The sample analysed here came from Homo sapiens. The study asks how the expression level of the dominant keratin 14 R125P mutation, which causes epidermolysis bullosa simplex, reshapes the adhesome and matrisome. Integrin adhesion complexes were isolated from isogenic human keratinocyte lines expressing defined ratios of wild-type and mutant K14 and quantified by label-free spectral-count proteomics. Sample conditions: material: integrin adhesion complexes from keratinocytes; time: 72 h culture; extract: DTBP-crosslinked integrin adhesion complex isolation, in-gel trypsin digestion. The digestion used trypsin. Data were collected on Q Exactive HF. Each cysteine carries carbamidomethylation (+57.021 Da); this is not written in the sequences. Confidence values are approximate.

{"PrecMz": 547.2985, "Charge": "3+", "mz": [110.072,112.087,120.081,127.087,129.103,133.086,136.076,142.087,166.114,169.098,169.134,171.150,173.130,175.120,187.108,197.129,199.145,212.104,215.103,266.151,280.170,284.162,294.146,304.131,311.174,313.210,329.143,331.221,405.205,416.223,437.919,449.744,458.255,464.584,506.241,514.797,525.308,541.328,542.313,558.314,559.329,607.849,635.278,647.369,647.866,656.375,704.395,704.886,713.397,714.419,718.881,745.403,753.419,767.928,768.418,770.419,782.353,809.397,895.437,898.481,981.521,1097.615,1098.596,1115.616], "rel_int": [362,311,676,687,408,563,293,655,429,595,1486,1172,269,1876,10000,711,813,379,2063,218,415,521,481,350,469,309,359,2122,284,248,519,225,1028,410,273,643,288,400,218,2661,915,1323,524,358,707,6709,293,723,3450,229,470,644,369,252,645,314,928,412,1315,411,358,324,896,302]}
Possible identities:
1. DVNPVSLQLDLDRR	very high, 99%
Elemental formula: C69H118N22O24; Theoretical neutral mass: 1638.8689 Da; Source protein: Laminin subunit beta-3 (LAMB3, Q13751); Species: Homo sapiens; Residues whose order the peaks leave open: D1-V2, Q8-D10, L11-D12
Peak assignments: {"R-NH3 immonium": 112.087, "y2^2": 166.114, "int(PV-CO)": 169.134, "y1": 175.120, "a2": 187.108, "int(PV)": 197.129, "int(NP)": 212.104, "b2": 215.103, "int(PVS-H2O)": 266.151, "y4^2": 280.170, "int(PVS)": 284.162, "int(VNP)": 311.174, "y2-H2O": 313.210, "b3": 329.143, "y2": 331.221, "y11^3": 437.919, "y7-NH3^2": 449.744, "y7^2": 458.255, "y8^2": 514.797, "int(PVSLQ)": 525.308, "y9^2": 558.314, "y4": 559.329, "y10^2": 607.849, "y11-H2O^2": 647.369, "y11-NH3^2": 647.866, "y11^2": 656.375, "y12-H2O^2": 704.395, "y12-NH3^2": 704.886, "y12^2": 713.397, "y6-NH3": 770.419, "y7-NH3": 898.481, "y9-H2O": 1097.615, "y9-NH3": 1098.596, "y9": 1115.616}